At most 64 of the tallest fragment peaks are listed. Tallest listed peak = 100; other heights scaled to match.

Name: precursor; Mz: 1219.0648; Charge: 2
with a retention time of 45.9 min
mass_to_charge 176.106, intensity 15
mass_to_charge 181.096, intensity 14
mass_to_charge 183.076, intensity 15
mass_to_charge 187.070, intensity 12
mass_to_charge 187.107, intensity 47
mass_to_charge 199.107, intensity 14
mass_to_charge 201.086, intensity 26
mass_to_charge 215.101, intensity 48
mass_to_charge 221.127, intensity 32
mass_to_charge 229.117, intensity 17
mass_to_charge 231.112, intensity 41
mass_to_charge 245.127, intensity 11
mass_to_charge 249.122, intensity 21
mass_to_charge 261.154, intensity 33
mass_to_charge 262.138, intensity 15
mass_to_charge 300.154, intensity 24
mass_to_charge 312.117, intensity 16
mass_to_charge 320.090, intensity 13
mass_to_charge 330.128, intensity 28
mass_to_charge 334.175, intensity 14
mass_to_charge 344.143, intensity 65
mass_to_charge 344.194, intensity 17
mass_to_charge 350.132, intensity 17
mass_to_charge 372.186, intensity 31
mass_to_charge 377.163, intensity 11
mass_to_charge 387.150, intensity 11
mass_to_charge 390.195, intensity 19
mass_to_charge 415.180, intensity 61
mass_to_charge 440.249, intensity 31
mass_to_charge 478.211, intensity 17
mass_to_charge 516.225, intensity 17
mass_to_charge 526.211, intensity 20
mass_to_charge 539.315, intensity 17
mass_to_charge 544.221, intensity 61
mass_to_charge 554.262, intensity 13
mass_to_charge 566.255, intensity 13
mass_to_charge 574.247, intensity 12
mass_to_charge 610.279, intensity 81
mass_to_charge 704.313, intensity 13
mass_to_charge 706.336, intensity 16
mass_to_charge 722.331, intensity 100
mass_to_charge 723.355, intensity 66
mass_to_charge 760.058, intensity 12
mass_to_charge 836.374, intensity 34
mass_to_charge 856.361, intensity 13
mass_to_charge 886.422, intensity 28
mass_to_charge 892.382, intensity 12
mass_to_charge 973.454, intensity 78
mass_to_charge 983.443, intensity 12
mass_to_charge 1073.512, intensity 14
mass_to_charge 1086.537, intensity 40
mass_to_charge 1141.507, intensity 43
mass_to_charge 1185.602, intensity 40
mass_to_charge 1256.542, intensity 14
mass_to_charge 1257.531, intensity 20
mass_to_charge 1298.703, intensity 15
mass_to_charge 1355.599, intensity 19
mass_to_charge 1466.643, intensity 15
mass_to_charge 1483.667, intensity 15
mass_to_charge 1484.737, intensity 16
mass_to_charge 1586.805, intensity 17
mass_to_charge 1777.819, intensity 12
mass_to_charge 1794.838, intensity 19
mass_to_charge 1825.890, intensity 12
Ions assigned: a2 = 187.107 | b2 = 215.101 | y2 = 262.138 | VEA internal = 300.154 | EAE-H2O internal = 312.117 | EAE internal = 330.128 | b3 = 344.143 | y3 = 377.163 | b4 = 415.180 | PTIQ internal = 440.249 | y4 = 478.211 | a5 = 516.225 | b5-H2O = 526.211 | PTIQV internal = 539.315 | b5 = 544.221 | y6-H2O = 704.313 | y6 = 722.331 | y7 = 836.374 | y8 = 983.443 | y10 = 1141.507 | y11 = 1256.542 | y12 = 1355.599 | y13-NH3 = 1466.643 | y13 = 1483.667 | y16-NH3 = 1777.819 | y16 = 1794.838
Putative IDs:
1) DVEAEVPTIQVDGTFNPFTDDK, probability 99%
Elemental formula: C107H161N25O40; Theoretical neutral mass: 2436.1333 Da; Error: -7.5 ppm; Intensity explained: 47%; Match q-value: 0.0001; Source protein: DNA mismatch repair protein MutL (mutL, A5FNH2); Protein positions: 351-372; Species: Flavobacterium johnsoniae; Measured neutral mass: 2436.115 Da; Order taken from the database: D1-V2, P7-I9, G13-T14, P17-F18, D21-K22

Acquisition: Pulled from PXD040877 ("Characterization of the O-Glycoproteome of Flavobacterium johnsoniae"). Biological source: Flavobacterium johnsoniae UW101. The sample: strain: UW101; material: soluble fraction; extract: SDS-PAGE gel bands, trypsin digest. The digestion used trypsin. Spectra were acquired on Orbitrap Fusion Lumos.